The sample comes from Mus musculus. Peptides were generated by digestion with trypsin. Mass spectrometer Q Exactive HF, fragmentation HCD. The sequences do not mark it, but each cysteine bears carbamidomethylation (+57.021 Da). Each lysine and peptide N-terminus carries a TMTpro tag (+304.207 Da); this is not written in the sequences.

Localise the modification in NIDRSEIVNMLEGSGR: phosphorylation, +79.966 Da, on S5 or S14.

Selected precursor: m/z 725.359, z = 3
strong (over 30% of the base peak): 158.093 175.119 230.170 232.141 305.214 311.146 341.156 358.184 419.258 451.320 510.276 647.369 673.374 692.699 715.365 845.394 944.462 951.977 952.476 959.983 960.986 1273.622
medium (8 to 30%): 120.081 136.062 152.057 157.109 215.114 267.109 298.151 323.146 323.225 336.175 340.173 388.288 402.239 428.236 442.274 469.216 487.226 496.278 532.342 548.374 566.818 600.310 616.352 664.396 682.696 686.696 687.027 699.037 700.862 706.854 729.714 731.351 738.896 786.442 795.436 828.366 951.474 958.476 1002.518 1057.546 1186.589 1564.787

Fits S14, not S5: b6^2 at 510.276, b9^2 at 673.374 and b10^2 at 738.896. The site is S14, and the peptide is written NIDRSEIVNMLEGS[Phospho]GR.

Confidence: very strong, 99%
Peak labels: {"175.119": "y1", "232.141": "y2", "419.258": "b1", "532.342": "b2", "647.369": "b3", "402.239": "b4^2", "510.276": "b6^2", "566.818": "b7^2", "616.352": "b8^2", "673.374": "b9^2", "738.896": "b10^2", "795.436": "b11^2", "157.109": "y1-18", "158.093": "y1-17", "215.114": "y2-17", "358.184": "y4-98", "487.226": "y5-98", "600.310": "y6-98", "731.351": "y7-98", "845.394": "y8-98", "944.462": "y9-98", "1057.546": "y10-98", "1186.589": "y11-98", "1273.622": "y12-98", "715.365": "y13-98^2", "786.442": "b4-17", "1002.518": "b6-17", "692.699": "prec-98^3", "305.214": "intact tag"}